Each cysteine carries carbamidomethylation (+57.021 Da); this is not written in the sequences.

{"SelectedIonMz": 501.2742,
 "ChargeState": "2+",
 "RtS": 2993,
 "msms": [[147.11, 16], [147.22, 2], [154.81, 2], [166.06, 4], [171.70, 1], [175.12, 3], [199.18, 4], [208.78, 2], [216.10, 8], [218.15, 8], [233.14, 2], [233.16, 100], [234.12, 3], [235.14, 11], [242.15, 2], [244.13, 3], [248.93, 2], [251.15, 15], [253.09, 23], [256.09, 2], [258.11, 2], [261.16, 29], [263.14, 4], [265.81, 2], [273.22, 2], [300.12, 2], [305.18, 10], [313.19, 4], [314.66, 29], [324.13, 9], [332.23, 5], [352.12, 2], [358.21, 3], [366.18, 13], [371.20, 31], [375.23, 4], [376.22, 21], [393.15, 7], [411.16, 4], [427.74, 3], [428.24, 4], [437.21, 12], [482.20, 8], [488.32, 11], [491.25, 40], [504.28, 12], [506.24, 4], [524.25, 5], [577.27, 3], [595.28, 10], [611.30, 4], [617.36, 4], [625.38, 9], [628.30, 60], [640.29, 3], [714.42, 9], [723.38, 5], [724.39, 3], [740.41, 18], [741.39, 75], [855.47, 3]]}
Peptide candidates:
#1 FIIHDASAK (0.99)
Calculated mass: 1000.5342 Da
Explained intensity: 72%
Peaks accounted for:
  147.11 y1
  218.15 y2
  233.16 a2
  251.15 internal-IH
  253.09 internal-HD
  261.16 b2
  305.18 y3
  314.66 y6²⁺
  324.13 internal-HDA
  358.21 y4-H2O
  366.18 internal-IHD
  371.20 y7²⁺
  376.22 y4
  411.16 internal-HDAS
  427.74 y8²⁺
  437.21 internal-IHDA
  491.25 y5
  628.30 y6
  723.38 y7-H2O
  741.39 y7

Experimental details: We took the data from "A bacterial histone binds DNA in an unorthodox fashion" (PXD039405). Peptides were generated by digestion with trypsin. MS/MS fragmentation: HCD.